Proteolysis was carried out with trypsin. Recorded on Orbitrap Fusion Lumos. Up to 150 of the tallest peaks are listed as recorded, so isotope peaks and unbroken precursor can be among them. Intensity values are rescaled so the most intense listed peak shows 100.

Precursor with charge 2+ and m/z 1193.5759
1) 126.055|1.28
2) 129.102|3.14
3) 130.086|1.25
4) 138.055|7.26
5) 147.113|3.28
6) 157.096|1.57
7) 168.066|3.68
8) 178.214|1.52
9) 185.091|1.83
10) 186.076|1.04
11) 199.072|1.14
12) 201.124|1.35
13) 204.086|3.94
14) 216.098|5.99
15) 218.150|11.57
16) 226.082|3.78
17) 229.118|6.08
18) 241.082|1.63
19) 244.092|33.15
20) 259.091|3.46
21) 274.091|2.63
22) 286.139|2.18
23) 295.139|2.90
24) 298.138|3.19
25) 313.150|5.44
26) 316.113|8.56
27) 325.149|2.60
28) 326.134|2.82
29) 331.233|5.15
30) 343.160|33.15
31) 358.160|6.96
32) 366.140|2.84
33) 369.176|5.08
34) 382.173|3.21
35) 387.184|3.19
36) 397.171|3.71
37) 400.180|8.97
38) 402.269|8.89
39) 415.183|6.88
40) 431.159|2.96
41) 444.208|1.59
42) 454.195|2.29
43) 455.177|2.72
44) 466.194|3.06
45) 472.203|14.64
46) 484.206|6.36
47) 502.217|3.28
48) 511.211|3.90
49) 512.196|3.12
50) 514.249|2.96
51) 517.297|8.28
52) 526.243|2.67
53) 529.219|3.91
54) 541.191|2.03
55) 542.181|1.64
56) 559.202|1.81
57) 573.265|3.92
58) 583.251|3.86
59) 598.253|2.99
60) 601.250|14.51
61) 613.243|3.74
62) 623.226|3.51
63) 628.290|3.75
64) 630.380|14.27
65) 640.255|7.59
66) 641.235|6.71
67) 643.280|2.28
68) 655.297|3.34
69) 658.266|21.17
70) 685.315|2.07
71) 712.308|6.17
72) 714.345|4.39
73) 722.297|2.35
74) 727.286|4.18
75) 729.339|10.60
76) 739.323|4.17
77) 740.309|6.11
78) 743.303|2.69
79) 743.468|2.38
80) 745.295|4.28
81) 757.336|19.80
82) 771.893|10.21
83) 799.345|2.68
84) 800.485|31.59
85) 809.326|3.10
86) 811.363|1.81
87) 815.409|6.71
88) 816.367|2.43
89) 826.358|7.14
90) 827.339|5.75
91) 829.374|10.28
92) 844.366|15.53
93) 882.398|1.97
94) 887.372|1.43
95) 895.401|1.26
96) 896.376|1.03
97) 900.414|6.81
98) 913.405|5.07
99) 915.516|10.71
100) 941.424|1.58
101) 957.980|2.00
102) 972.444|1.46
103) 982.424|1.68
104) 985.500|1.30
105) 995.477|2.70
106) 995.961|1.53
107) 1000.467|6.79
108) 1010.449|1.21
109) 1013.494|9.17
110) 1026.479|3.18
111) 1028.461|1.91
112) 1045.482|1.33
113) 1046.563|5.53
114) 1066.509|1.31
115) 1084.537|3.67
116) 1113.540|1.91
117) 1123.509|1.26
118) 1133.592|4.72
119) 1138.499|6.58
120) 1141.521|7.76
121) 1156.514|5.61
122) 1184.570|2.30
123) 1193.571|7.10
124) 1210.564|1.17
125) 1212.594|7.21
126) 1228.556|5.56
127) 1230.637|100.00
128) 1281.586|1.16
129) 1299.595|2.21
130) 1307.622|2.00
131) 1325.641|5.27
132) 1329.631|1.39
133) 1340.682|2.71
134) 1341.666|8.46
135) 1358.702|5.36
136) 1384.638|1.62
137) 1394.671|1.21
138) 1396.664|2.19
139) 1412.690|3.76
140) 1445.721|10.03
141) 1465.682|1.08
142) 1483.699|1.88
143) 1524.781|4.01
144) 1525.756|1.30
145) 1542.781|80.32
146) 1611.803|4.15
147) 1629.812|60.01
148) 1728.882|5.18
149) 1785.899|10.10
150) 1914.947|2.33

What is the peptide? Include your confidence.
- NEVEEGVSPSQPSMDGILDAIAK: 99%

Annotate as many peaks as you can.
129.102 [y1-H2O] | 130.086 [y1-NH3] | 147.113 [y1] | 157.096 [internal GV] | 185.091 [internal SP] | 201.124 [y2-NH3] | 216.098 [a2] | 218.150 [y2] | 226.082 [b2-H2O] | 229.118 [internal EV] | 241.082 [internal EE-H2O] | 244.092 [b2] | 259.091 [internal EE] | 286.139 [internal EGV] | 295.139 [internal PSQ-H2O] | 313.150 [internal PSQ] | 316.113 [internal EEG] | 325.149 [b3-H2O] | 326.134 [b3-NH3] | 331.233 [y3] | 343.160 [b3] | 358.160 [internal EVE] | 400.180 [internal SPSQ] | 402.269 [y4] | 415.183 [internal VEEG] | 431.159 [internal PSMD] | 444.208 [a4] | 454.195 [b4-H2O] | 455.177 [b4-NH3] | 472.203 [b4] | 517.297 [y5] | 601.250 [b5] | 630.380 [y6] | 640.255 [b6-H2O] | 641.235 [b6-NH3] | 658.266 [b6] | 729.339 [a7] | 739.323 [b7-H2O] | 740.309 [b7-NH3] | 743.468 [y7] | 757.336 [b7] | 771.893 [y15(2+)] | 800.485 [y8] | 815.409 [y16(2+)] | 816.367 [a8] | 826.358 [b8-H2O] | 827.339 [b8-NH3] | 844.366 [b8] | 915.516 [y9] | 941.424 [b9] | 957.980 [y19(2+)] | 1010.449 [b10-H2O] | 1013.494 [y20-H2O(2+)] | 1028.461 [b10] | 1046.563 [y10] | 1133.592 [y11] | 1138.499 [b11-H2O] | 1156.514 [b11] | 1184.570 [parent-H2O(2+)] | 1193.571 [parent(2+)] | 1230.637 [y12] | 1340.682 [y13-H2O] | 1341.666 [y13-NH3] | 1358.702 [y13] | 1445.721 [y14] | 1524.781 [y15-H2O] | 1525.756 [y15-NH3] | 1542.781 [y15] | 1611.803 [y16-H2O] | 1629.812 [y16] | 1728.882 [y17] | 1785.899 [y18] | 1914.947 [y19]